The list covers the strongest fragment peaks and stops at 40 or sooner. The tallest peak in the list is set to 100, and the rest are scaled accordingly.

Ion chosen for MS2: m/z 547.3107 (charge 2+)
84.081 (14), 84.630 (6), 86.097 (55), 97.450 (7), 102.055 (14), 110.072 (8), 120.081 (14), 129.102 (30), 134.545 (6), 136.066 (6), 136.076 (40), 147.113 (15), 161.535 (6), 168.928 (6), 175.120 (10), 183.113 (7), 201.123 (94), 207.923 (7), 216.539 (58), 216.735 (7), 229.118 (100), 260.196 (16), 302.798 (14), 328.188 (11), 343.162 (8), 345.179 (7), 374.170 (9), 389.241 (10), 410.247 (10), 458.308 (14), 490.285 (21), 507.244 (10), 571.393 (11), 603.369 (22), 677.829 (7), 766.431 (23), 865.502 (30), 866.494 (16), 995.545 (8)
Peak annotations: 147.113 y1; 260.196 y2; 389.241 y3; 490.285 y4; 603.369 y5; 766.431 y6; 865.502 y7; 229.118 b2; 328.188 b3; 129.102 y1-H2O; 201.123 a2; 507.244 internal-YLTE; 84.081 K-NH3 immonium; 86.097 L/I immonium; 102.055 E immonium; 136.076 Y immonium
Best hit: VEVYLTELK - 99%
Mods: none | Chemical formula: C51H84N10O16 | Theoretical neutral mass: 1092.6067 Da | Error: +0.2 ppm | Share of listed intensity explained: 67% | Source protein: Ubiquitin carboxyl-terminal hydrolase 15 (Usp15, Q8R5H1) | Species: Mus musculus | Order not shown by the fragments: V1-E2

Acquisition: The sample under study is from Mus musculus. The sample: strain: NRAS-mutated mouse melanoma cells; material: cultured melanoma cells; medium: HAM F-12 with 10% fetal bovine serum; extract: anti-ARAF immunoprecipitation, on-bead tryptic digest. Protein digestion was performed with trypsin. Peptides were fragmented with HCD and the spectra were recorded on Q Exactive HF-X.